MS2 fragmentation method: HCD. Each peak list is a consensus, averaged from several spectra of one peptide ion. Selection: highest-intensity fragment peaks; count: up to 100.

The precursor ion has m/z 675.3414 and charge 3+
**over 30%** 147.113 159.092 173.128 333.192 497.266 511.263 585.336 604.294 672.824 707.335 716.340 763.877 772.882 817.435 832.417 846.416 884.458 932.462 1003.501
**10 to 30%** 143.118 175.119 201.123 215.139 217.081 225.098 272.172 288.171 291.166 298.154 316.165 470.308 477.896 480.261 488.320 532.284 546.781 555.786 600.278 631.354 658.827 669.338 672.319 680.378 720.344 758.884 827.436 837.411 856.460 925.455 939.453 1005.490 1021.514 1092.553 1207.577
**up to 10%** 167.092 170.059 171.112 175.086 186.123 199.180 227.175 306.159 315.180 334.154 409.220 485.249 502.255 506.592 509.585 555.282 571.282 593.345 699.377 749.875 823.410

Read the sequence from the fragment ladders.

With m/z 675.3414 and charge 3+, the precursor has a neutral mass of 2023.002 Da.

y-ion series, C-terminus onward, starting at 19.018 (water plus a proton):
y1 147.113: +128.095 = K
y2 333.192: +186.079 = W
y3 480.261: +147.069 = F
y4 593.345: +113.084 = L/I
y5 680.378: +87.033 = S
y6 817.435: +137.057 = H
y7 932.462: +115.027 = maybe D
y8 1003.501: +71.039 = A
From the final y ion to the whole peptide (MH+): 1020.51 = a gap (residues unknown)

Stepping through the b ions from the N-terminus, beginning from a proton (1.007):
b2 201.123: +200.116 = a gap, perhaps L/I + S, or T + V
b4 470.308: +269.185 = a gap, perhaps L/I + R
b5 585.336: +115.028 = maybe D
b6 699.377: +114.041 = N
b? 827.436: +128.059 = a gap, perhaps Q, or A + G
b? 884.458: +57.022 = G
b? 1021.514: +137.056 = H
b? 1092.553: +71.039 = A
b? 1207.577: +115.024 = maybe D

So far the sequence reads {200.116}{269.185}{115.028}N{128.059}GHA{115.024}HSLFWK, with masses in place of the unread parts. Each L may be isoleucine.

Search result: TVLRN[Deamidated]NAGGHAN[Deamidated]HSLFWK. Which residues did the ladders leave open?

200.116 Da is TV, whose residues add up to 200.116.
269.185 Da is LR, whose residues add up to 269.185.
115.028 Da is N[Deamidated], whose residues add up to 115.027.
128.059 Da is AG, whose residues add up to 128.059.
115.024 Da is N[Deamidated], whose residues add up to 115.027.
The whole peptide comes to 2023.002 Da, against 2023.002 measured.

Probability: 0.95
Labelled peaks: immonium W = 159.09, b9 = 884.46, y2 = 333.19, b16^2+ = 846.42, y1 = 147.11, y6 = 817.44, b12^2+ = 604.29, b5 = 585.34, b14^2+ = 716.34, b10^2+ = 511.26, b14-H2O^2+ = 707.34, b15^2+ = 772.88, b15-H2O^2+ = 763.88, b13^2+ = 672.82, y8 = 1003.50, y7 = 932.46, a2 = 173.13, precursor-H2O^3+ = 669.34, y3 = 480.26, b12 = 1207.58, b2 = 201.12, y5 = 680.38, b11^2+ = 546.78, b10 = 1021.51, b8 = 827.44, y2-NH3 = 316.17, b16-H2O^2+ = 837.41, b11 = 1092.55, b4 = 470.31, y13^2+ = 720.34, a9 = 856.46, b17^2+ = 939.45, int HS = 225.10, b6 = 699.38, int HSLF = 485.25, y4 = 593.35, y8^2+ = 502.26, int FW-CO = 306.16, int FW = 334.15, y6^2+ = 409.22, y2-H2O = 315.18